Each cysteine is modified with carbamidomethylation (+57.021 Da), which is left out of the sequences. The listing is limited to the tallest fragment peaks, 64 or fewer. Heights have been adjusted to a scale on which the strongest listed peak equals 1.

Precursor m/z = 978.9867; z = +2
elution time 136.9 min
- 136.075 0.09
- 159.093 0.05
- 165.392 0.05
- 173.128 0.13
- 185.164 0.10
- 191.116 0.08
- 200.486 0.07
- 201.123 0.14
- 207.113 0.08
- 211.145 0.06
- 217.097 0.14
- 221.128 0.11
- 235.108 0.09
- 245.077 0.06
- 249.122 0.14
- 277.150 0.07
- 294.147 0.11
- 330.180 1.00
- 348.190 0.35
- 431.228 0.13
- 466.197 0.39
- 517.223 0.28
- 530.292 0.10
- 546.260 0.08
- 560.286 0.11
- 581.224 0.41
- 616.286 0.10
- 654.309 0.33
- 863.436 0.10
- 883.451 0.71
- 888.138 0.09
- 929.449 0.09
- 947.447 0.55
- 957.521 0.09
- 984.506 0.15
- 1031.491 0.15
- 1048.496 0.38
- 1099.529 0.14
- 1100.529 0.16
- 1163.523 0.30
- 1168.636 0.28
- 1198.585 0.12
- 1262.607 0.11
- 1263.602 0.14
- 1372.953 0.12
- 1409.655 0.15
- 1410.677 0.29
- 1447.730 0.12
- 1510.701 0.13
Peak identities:
173.128: internal SL-CO
201.123: internal SL
207.113: a2
217.097: b2-H2O
221.128: internal TF-CO
235.108: b2
249.122: internal TF
294.147: y2
330.180: b3-H2O
348.190: b3
466.197: y4
517.223: y5-CH4SO
530.292: b5-H2O
581.224: y5
883.451: y9-CH4SO
929.449: y9-H2O
947.447: y9
1048.496: y10
1099.529: y11-CH4SO
1100.529: y11-CH4SO isotope
1163.523: y11
1198.585: y12-CH4SO
1262.607: y12
1263.602: y12 isotope
1409.655: y13
1510.701: y14
Top hit: FSLVTFVDTPGLVDGDM[Oxidation]K
Confidence: 0.99
Modified residues: oxidation on M17
Elemental formula: C88H137N19O29S
Theoretical neutral mass: 1955.9550 Da
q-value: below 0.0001
Species: Mytilus edulis

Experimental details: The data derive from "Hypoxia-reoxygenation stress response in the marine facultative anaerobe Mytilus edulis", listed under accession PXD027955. Taxon: Mytilus edulis. Sample conditions: material: digestive gland mitochondria; extract: phosphoprotein enrichment; treatment: hypoxia-reoxygenation (10 min anoxia, 15 min reoxygenation). Protease for the digest: trypsin. These spectra were measured on Q Exactive.